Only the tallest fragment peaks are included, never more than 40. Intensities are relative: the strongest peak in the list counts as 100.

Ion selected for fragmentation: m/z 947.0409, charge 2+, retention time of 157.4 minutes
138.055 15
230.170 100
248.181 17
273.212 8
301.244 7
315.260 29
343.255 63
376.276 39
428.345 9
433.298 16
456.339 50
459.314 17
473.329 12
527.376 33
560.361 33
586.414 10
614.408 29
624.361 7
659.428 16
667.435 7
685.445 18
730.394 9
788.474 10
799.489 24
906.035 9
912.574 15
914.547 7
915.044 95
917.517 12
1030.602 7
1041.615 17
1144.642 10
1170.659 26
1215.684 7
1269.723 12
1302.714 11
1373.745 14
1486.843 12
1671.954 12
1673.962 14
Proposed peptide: [+229.1629]-LLASANLEEVTM[+15.9949]K[+229.1629], probability 99%
Chemical formula: C77[13C]8H147N17[15N]2O26S
Theoretical neutral mass: 1892.0694 Da
Explained intensity: 84%
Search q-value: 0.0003
From protein: Protein DEK (DEK, P35659)
Location: 332-344
Protein's organism: Homo sapiens
Order not shown by the fragments: T11-M12
What each peak is: 230.17 is whole tag, 915.04 is prec-CH4SO++, 343.26 is b1, 456.34 is b2, 376.28 is y1, 527.38 is b3, 560.36 is y3-CH4SO, 315.26 is a1, 614.41 is b4, 1170.66 is b9, 799.49 is b6, 685.45 is b5, 1041.62 is b8, 459.31 is y2-CH4SO, 659.43 is y4-CH4SO, 912.57 is b7, 1373.75 is y11-CH4SO, 1269.72 is b10, 917.52 is y6-CH4SO, 1302.71 is y10-CH4SO, 586.41 is a4, 1144.64 is y8-CH4SO, 788.47 is y5-CH4SO, 428.35 is a2, 624.36 is y3, 1030.60 is y7-CH4SO, 667.44 is b5-H2O, 1215.68 is y9-CH4SO

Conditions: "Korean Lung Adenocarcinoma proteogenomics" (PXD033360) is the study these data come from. The sample analysed here came from Homo sapiens. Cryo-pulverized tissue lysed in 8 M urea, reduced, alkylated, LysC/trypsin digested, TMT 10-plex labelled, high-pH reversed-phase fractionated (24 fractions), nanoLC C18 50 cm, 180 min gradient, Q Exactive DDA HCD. Conditions of this sample: material: lung tissue; clinical group: never-smoker lung adenocarcinoma without EGFR or ALK alteration; extract: tryptic peptides, high-pH reversed-phase fraction, global proteome; fraction: 8. Proteolysis: trypsin. Acquisition details: instrument Q Exactive, fragmentation HCD.